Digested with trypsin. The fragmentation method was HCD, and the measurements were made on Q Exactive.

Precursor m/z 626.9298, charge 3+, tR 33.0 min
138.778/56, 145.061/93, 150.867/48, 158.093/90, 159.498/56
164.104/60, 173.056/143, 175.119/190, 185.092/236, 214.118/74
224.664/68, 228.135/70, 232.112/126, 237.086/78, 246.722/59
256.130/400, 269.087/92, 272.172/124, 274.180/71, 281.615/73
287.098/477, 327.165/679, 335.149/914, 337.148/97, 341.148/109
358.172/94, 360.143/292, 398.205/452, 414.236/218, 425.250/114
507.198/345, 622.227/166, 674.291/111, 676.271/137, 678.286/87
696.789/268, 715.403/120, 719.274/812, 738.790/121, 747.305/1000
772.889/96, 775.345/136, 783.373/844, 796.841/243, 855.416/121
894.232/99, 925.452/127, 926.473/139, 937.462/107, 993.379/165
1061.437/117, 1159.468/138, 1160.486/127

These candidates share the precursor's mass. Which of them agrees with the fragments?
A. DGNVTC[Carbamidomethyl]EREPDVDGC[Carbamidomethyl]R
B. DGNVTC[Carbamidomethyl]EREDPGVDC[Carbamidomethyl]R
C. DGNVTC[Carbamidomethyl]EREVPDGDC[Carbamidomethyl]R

Which one? C, DGNVTC[Carbamidomethyl]EREVPDGDC[Carbamidomethyl]R.

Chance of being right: 0.99
Annotation:
- a2, 145.061
- y1-NH3, 158.093
- b2, 173.056
- y1, 175.119
- int(NV), 214.118
- b3-H2O, 269.087
- b3, 287.098
- y2, 335.149
- y6²⁺, 360.143
- y4, 507.198
- y5, 622.227
- b12-NH3²⁺, 678.286
- y11²⁺, 696.789
- y6, 719.274
- y12-NH3²⁺, 738.790
- y12²⁺, 747.305
- y13²⁺, 796.841
- b9, 1061.437
- b10, 1160.486